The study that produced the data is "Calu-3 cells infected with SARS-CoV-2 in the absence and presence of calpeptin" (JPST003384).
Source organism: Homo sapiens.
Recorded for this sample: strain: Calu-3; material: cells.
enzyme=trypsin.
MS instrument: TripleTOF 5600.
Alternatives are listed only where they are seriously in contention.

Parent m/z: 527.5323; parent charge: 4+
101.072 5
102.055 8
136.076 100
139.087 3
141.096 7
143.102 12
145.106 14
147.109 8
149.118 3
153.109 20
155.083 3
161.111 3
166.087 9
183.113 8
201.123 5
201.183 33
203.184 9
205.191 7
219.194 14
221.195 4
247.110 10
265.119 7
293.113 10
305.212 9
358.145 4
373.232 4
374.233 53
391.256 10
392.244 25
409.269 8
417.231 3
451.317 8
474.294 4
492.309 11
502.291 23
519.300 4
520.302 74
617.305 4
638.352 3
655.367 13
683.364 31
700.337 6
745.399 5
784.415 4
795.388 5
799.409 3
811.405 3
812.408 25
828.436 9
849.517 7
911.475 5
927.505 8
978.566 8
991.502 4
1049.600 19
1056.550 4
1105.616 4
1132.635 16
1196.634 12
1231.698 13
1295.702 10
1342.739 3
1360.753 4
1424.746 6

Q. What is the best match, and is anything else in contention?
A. (itraq8)-SQYEVM(ox)AEQNRK(itraq8) (prob. 99%)

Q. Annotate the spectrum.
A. 136.076 immonium Y | 520.302 b(2) | 683.364 b(3) | 392.244 b(1) | 812.408 b(4) | 502.291 b(2)-18 | 1049.600 y(6) | 1132.635 y(7)-64 | 1231.698 y(8)-64 | 655.367 a(3) | 1196.634 y(7) | 492.309 a(2) | 293.113 int. YE | 247.110 int. VM(ox) | 1295.702 y(8) | 305.212 whole tag | 451.317 y(1) | 102.055 immonium E | 978.566 y(5) | 265.119 int. YE-28 | 849.517 y(4) | 1424.746 y(9) | 911.475 b(5) | 101.072 immonium Q | 795.388 b(4)-17 | 1360.753 y(9)-64 | 784.415 a(4)